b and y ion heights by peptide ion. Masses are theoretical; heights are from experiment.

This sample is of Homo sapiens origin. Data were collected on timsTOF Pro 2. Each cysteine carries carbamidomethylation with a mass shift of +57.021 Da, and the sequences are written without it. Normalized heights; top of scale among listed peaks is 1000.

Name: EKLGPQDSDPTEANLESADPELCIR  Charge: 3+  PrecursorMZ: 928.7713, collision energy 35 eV
288.203 (281) y2
394.210 (609) y6(2+)
428.214 (454) b8(2+)
428.250 (500) b4
448.234 (402) y3
451.724 (707) y7(2+)
530.758 (437) y9(2+)
561.318 (379) y4
595.280 (546) y10(2+)
684.818 (517) b13(2+)
690.360 (374) y5
741.839 (535) b14(2+)
768.389 (230) b7
787.413 (1000) y6
798.381 (581) b15(2+)
855.421 (874) b8
862.902 (529) b16(2+)
902.440 (471) y7
906.418 (276) b17(2+)
907.933 (764) y16(2+)
941.937 (408) b18(2+)
965.447 (374) y17(2+)
970.448 (236) b9
973.477 (563) y8
999.450 (718) b19(2+)
1008.963 (322) y18(2+)
1060.509 (345) y9
1066.476 (310) y19(2+)
1067.500 (69) b10
1168.548 (230) b11
1169.040 (419) b22(2+)
1189.552 (529) y10
1207.542 (431) y22(2+)
1297.591 (57) b12
1302.636 (351) y11
1368.628 (207) b13
1416.679 (270) y12
1482.671 (195) b14

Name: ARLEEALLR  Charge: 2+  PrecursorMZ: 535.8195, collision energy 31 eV
228.146 (23) b2
288.203 (197) y2
341.230 (127) b3
401.287 (41) y3
470.272 (226) b4
472.324 (183) y4
599.315 (421) b5
601.367 (411) y5
670.352 (655) b6
730.409 (593) y6
783.436 (938) b7
843.493 (1000) y7
896.520 (538) b8

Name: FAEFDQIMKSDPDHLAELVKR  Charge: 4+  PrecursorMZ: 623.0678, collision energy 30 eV
219.113 (452) b2
348.155 (304) b3
402.282 (778) y3
483.298 (852) y8(2+)
515.366 (637) y4
540.812 (467) y9(2+)
589.338 (67) y10(2+)
610.251 (193) b5
644.409 (393) y5
646.852 (719) y11(2+)
656.798 (896) b11(2+)
690.367 (474) y12(2+)
705.324 (437) b12(2+)
715.446 (763) y6
754.415 (637) y13(2+)
762.837 (407) b13(2+)
819.935 (1000) y14(2+)
828.530 (481) y7
851.393 (163) b7
876.477 (474) y15(2+)
940.507 (719) y16(2+)
965.589 (67) y8
998.020 (311) y17(2+)
1071.554 (837) y18(2+)
1080.616 (281) y9
1177.669 (452) y10

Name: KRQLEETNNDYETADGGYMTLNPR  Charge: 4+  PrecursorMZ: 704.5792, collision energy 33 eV
272.172 (146) y2
366.197 (122) y6(2+)
386.215 (95) y3
392.719 (131) b6(2+)
413.262 (80) b3
499.299 (233) y4
500.265 (88) b8(2+)
526.346 (68) b4
557.286 (100) b9(2+)
597.782 (23) y11(2+)
600.346 (1000) y5
614.799 (276) b10(2+)
655.389 (12) b5
696.331 (234) b11(2+)
731.387 (533) y6
760.852 (75) b12(2+)
784.431 (88) b6
794.359 (58) y14(2+)
811.376 (185) b13(2+)
846.895 (53) b14(2+)
885.479 (60) b7
894.450 (118) y7
904.408 (57) b15(2+)
932.919 (76) b16(2+)
951.472 (99) y8
961.430 (126) b17(2+)
999.522 (89) b8
1008.493 (22) y9
1042.961 (210) b18(2+)
1108.482 (57) b19(2+)
1113.565 (11) b9
1123.520 (43) y10
1194.557 (11) y11
1228.592 (46) b10
1391.655 (10) b11
1520.698 (67) b12

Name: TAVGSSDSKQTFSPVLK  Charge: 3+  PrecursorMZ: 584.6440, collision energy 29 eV
260.197 (260) y2
272.160 (394) b3
329.182 (181) b4
456.318 (527) y4
543.350 (508) y5
567.830 (224) y10(2+)
668.859 (291) y12(2+)
690.419 (205) y6
697.333 (272) b14(2+)
705.305 (51) b8
712.375 (649) y13(2+)
740.886 (901) y14(2+)
790.420 (1000) y15(2+)
791.466 (260) y7
825.938 (500) y16(2+)
919.525 (264) y8
1047.620 (177) y9
1134.652 (374) y10
1336.711 (201) y12